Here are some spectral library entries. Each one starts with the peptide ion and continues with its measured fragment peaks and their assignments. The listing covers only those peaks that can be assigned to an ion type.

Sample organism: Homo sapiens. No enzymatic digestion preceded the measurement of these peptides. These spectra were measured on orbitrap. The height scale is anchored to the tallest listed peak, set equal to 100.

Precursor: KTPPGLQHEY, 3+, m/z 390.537
84.0442 6 immonium E-H2O
84.0814 36 immonium K-NH3
86.0971 100 immonium L/I
110.0717 28 immonium H
136.0760 24 immonium Y
182.0817 7 y1
195.1128 5 int. PP
199.1079 4 int. TP
212.1395 6 b2-H2O
249.0985 38 int. HE-H2O
252.1349 19 int. PPG
266.1242 8 int. QH
267.1092 12 int. HE
293.1135 6 y2-H2O
309.1943 5 b3-H2O
327.2032 19 b3
353.1808 5 int. TPPG
395.1667 7 int. QHE
448.1845 15 y3
463.2656 8 b5-H2O
464.2528 8 b5-NH3
481.2775 24 b5
558.2334 13 y4-H2O
559.2184 19 y4-NH3
576.2399 6 y4
746.3441 7 y6
1169.5983 28 precursor
How sure: confident